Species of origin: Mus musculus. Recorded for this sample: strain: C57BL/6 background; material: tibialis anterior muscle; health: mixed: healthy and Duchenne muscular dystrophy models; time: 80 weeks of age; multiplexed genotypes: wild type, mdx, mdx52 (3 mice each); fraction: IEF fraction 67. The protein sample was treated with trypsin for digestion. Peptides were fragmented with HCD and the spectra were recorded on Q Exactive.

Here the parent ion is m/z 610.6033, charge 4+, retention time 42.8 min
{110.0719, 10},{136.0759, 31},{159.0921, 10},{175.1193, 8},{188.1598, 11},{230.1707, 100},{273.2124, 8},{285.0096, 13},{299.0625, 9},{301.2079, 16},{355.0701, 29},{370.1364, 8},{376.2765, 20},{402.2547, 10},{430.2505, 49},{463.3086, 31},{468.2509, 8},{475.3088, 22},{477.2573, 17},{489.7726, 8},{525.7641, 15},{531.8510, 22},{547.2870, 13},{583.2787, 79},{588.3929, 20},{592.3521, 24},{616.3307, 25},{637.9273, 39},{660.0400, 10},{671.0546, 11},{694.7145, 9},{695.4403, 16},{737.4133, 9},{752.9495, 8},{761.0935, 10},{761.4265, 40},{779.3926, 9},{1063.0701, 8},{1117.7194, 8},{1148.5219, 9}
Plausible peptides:
1. (+229.16)-AEWYRDDVLLK(+229.16)ESK(+229.16) 0.99
Mods: a TMT 6/10/11-plex tag on the N-terminus, a TMT 6/10/11-plex tag on K11 and a TMT 6/10/11-plex tag on K14 | Chemical formula: C103[13C]12H182N23[15N]3O31 | Calculated mass: 2438.3778 Da | From protein: Myomesin 2 (Myom2, Q14BI5) | Position in protein: 314-327 | Organism: Mus musculus | Stretches of unproven order: none
What each peak is: y1 = 376.2765, y2 = 463.3086, y3 = 592.3521, y4²⁺ = 475.3088, y5²⁺ = 531.8510, y6²⁺ = 588.3929, y7²⁺ = 637.9273, y8²⁺ = 695.4403, y9²⁺ = 752.9495, b1 = 301.2079, b2 = 430.2505, b3 = 616.3307, b4 = 779.3926, b5²⁺ = 468.2509, b6²⁺ = 525.7641, b7²⁺ = 583.2787, b7-NH3 = 1148.5219, a1 = 273.2124, a2 = 402.2547, imm Y = 136.0759, imm W = 159.0921, whole tag = 230.1707